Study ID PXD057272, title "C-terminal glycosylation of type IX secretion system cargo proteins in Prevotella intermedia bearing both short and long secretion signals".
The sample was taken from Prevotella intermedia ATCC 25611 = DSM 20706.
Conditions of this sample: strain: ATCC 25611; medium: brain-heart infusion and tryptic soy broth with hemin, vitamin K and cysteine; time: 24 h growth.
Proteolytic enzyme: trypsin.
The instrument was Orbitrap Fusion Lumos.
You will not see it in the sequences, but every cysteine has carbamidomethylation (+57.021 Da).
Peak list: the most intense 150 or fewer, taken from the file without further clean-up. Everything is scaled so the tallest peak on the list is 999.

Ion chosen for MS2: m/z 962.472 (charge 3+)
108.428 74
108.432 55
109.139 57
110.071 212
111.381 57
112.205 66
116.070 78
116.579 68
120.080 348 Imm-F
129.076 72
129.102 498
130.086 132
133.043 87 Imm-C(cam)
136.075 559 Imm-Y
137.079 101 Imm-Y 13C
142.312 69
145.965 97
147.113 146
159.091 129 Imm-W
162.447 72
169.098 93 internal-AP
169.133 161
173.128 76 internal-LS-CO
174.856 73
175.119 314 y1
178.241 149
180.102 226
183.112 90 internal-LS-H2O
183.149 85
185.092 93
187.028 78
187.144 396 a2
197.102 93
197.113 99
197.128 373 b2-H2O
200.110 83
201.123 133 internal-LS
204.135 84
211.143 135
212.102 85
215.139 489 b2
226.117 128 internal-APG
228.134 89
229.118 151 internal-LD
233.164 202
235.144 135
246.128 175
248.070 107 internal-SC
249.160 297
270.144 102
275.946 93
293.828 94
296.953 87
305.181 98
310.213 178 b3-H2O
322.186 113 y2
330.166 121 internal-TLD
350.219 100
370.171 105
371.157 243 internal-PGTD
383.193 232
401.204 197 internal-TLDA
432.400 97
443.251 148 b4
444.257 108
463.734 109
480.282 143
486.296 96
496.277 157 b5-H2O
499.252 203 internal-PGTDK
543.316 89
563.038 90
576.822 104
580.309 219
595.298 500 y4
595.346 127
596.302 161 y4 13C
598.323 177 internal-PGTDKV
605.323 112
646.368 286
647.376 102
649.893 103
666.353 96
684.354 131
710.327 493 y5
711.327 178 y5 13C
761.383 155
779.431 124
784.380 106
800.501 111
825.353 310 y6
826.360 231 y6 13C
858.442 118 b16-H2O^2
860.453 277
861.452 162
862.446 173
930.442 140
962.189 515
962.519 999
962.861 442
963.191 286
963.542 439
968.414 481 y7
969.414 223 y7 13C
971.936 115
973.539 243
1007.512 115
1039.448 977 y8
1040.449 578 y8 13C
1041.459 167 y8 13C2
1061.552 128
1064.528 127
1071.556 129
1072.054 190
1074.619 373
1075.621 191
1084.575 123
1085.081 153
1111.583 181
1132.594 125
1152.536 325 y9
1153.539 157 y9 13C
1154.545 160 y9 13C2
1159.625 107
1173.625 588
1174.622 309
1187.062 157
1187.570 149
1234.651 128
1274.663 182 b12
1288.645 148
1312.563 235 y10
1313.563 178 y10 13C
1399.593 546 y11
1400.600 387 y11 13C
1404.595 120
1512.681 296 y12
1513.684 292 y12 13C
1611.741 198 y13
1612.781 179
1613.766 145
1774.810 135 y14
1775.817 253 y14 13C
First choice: ITLDAPGTDKVYVLSCIAE(me)DDSWFR - 0.90
Chemical formula: C129H197N31O42S | Share of listed intensity explained: 46% | Bonds covered: 15 of 24 | From protein: Lipocalin-like domain-containing protein (CLI71_06360, A0A2A6EFJ4)